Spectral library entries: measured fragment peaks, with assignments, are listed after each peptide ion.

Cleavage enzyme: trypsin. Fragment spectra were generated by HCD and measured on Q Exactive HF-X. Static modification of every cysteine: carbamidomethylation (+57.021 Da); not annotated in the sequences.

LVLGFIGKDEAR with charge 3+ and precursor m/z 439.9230
102.055 = 3.9 imm E
104.053 = 4.2
110.071 = 11.7
120.081 = 100.0 imm F
129.102 = 15.4
130.086 = 5.1
136.075 = 10.5
143.118 = 12.8 int LG-CO
147.113 = 9.6
159.091 = 3.0
159.113 = 2.9
171.113 = 15.4 int LG
173.128 = 2.7
175.119 = 14.0 y1
177.102 = 7.4 int GF-CO
183.149 = 3.7
185.145 = 3.0
185.165 = 84.3 a2
186.123 = 4.9 int GK
199.180 = 3.2
201.122 = 2.8
205.097 = 5.9 int GF
207.113 = 10.4
213.159 = 21.2 b2
215.298 = 17.0
231.113 = 3.1
233.164 = 9.3 int FI-CO
235.107 = 4.4
235.144 = 4.0
246.156 = 16.7 y2
249.123 = 2.5
251.150 = 2.8
260.197 = 4.9
261.159 = 2.6 int FI
273.159 = 5.3
288.202 = 6.6
305.008 = 3.2
318.180 = 19.0 int LGF
338.175 = 7.2 y6^2+
375.198 = 9.4 y3
394.716 = 10.6 y7^2+
405.729 = 6.3
468.251 = 9.1 y8^2+
470.255 = 3.5
478.303 = 3.2
490.226 = 9.2 y4
496.761 = 30.6 y9^2+
553.303 = 24.1 y10^2+
560.316 = 7.0
561.312 = 2.5
579.344 = 4.2
587.306 = 6.5
602.835 = 3.8 y11^2+
603.340 = 4.5 y11^2+ iso1
618.323 = 8.4 y5
673.394 = 5.9
675.341 = 53.1 y6
710.387 = 10.6
781.430 = 10.1
788.427 = 17.1 y7
810.453 = 3.3
935.493 = 4.1 y8
936.514 = 2.3
992.512 = 12.5 y9
Certainty: near certain